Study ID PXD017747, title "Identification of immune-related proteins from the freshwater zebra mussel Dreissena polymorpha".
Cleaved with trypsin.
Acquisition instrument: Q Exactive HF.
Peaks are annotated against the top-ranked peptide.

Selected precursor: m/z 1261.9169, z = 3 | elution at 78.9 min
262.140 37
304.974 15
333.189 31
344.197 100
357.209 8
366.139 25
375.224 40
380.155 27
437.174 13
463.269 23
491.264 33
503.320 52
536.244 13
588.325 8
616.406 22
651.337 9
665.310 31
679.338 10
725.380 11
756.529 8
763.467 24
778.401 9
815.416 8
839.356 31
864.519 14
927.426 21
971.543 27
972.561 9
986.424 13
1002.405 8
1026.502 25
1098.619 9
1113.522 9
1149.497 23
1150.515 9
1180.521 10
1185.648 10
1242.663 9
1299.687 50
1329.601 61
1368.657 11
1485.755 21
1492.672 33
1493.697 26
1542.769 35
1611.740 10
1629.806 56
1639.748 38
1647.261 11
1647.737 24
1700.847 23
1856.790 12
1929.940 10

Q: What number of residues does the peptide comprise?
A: It has 35 residues.

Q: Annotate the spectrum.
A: y2 at 262.140, b3 at 344.197, y3-H2O at 357.209, y3 at 375.224, a4 at 463.269, b4 at 491.264, y4 at 503.320, internal PHSDV at 536.244, b5 at 588.325, y5 at 616.406, b12^2 at 665.310, b6 at 725.380, y6 at 763.467, y16^2 at 815.416, y7 at 864.519, b8 at 927.426, b9 at 1026.502, y9 at 1098.619, b10 at 1113.522, y10 at 1185.648, y11 at 1242.663, y12 at 1299.687, b12 at 1329.601, y14 at 1485.755, b13 at 1492.672, y15 at 1542.769, a14 at 1611.740, y16 at 1629.806, b14 at 1639.748, y31^2 at 1647.261, y17 at 1700.847

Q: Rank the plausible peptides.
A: PFVFPHSDVSTDYFTDNNASGGEGGSSFTFIKIDK (confident, 99%)